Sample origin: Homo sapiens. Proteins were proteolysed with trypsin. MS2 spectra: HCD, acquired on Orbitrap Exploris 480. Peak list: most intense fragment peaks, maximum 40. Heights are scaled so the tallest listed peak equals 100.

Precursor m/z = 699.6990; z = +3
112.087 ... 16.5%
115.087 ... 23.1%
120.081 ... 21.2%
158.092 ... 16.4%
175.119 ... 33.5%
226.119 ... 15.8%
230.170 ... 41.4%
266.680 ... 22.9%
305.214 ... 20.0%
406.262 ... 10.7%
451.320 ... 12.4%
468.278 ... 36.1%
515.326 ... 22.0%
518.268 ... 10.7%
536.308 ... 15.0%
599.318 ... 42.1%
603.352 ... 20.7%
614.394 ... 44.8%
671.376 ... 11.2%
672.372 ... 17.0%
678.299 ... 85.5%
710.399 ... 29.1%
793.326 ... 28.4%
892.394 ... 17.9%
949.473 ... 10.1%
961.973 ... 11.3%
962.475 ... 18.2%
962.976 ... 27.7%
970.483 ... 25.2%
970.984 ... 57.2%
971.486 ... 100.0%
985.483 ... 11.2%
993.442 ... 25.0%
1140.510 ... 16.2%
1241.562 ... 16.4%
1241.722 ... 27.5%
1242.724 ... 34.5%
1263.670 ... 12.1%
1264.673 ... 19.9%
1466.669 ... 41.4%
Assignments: {"y1 +R": 175.119, "y5": 518.268, "y6 +C[Carbamidomethyl]": 678.299, "y7 +D": 793.326, "y8 +V": 892.394, "y9 +T": 993.442, "y10 +F": 1140.510, "y11 +T": 1241.562, "y13 +PQ": 1466.669, "b2++ +[TMTpro]-AR": 266.680, "b8++": 603.352, "b10++ +VD": 710.399, "y1-NH3": 158.092, "b2-NH3": 515.326, "b3-NH3": 614.394, "int(PQ)": 226.119, "immonium R-NH3": 112.087, "immonium F": 120.081, "tag ion": 305.214}
Candidate sequences:
1) [TMTpro]-ARVPQTFTVDC[Carbamidomethyl]SQAGR [very strong, 99%]
Elemental formula: C82[13C]7H146N26[15N]2O28S | Source protein: Filamin-C (FLNC, Q14315) | Neutral mass: 2096.075 Da | Residues whose order the peaks leave open: A1-R2, P4-Q5, S12-G15